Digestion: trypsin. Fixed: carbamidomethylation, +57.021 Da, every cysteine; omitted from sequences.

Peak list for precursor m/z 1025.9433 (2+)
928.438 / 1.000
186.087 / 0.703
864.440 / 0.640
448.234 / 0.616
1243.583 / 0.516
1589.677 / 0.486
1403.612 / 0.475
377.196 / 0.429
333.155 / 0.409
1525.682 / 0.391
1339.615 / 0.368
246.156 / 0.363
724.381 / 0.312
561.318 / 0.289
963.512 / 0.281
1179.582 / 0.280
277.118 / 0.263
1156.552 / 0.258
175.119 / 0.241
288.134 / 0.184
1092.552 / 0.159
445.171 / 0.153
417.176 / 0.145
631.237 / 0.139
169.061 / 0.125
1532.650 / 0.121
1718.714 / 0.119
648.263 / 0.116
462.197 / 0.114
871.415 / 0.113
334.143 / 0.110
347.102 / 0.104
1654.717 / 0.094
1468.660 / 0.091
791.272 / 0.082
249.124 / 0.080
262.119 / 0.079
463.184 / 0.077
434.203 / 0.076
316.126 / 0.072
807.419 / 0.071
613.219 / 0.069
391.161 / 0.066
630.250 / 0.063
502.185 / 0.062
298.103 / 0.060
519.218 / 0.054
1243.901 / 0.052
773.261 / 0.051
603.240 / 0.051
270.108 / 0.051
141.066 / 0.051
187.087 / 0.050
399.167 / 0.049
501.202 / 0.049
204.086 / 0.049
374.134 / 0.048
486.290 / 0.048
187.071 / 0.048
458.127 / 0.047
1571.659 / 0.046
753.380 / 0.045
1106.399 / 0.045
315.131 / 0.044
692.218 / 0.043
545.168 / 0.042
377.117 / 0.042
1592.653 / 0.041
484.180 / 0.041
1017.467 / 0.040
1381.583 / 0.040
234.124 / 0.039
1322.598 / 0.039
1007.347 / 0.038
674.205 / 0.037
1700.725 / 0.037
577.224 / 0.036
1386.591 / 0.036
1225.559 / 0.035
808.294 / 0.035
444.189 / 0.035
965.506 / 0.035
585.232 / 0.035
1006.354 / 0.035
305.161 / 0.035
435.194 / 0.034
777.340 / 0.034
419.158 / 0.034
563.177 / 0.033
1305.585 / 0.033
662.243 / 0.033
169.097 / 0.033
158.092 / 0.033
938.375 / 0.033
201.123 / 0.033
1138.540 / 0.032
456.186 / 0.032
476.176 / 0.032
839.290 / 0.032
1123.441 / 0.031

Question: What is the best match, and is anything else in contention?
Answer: ANFEGECSEVGM(ox)YLAMAR
Confidence in the match: 90%

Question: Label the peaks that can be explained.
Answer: 158.092 = a2; 169.061 = b2-NH3; 175.119 = y1; 186.087 = b2; 187.071 = internal-EG; 234.124 = internal-NF-CO; 246.156 = y2; 249.124 = internal-FE-CO; 262.119 = internal-NF; 277.118 = internal-FE; 305.161 = a3; 316.126 = b3-NH3; 333.155 = b3; 347.102 = internal-GEC; 377.196 = y3; 391.161 = internal-NFE; 434.203 = a4; 444.189 = b4-H2O; 445.171 = b4-NH3; 448.234 = y4; 462.197 = b4; 463.184 = internal-FEGE; 519.218 = b5; 561.318 = y5; 630.250 = b6-H2O; 631.237 = b6-NH3; 648.263 = b6; 724.381 = y6; 791.272 = b7-NH3; 807.419 = y7-CH4SO; 808.294 = b7; 864.440 = y8-CH4SO; 871.415 = y7; 928.438 = y8; 963.512 = y9-CH4SO; 1006.354 = b9-H2O; 1007.347 = b9-NH3; 1092.552 = y10-CH4SO; 1123.441 = b10; 1138.540 = y10-H2O; 1156.552 = y10; 1179.582 = y11-CH4SO; 1243.583 = y11; 1339.615 = y12-CH4SO; 1386.591 = y12-NH3; 1403.612 = y12; 1468.660 = y13-CH4SO; 1525.682 = y14-CH4SO; 1532.650 = y13; 1571.659 = y14-H2O; 1589.677 = y14; 1654.717 = y15-CH4SO; 1718.714 = y15

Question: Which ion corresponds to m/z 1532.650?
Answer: m/z 1532.650 is y13: the last 13 residues (ECSEVGMYLAMAR), charge 1+.

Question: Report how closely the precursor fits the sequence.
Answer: The error is +6.1 ppm relative to the theoretical m/z of 1025.9370.